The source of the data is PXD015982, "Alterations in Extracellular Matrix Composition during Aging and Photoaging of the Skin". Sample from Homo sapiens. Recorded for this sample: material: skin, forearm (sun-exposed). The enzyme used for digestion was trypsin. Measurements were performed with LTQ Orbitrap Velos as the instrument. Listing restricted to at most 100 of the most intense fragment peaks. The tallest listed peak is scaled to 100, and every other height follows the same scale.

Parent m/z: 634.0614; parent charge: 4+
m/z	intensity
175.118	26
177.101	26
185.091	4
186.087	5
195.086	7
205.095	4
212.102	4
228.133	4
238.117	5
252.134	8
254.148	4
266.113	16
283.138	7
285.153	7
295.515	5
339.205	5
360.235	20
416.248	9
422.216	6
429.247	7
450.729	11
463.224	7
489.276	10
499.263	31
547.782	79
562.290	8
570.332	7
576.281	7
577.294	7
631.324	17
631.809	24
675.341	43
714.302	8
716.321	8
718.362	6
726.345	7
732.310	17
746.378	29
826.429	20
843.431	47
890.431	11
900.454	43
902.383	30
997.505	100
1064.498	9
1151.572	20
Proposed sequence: none found
Measured neutral mass: 2532.216 Da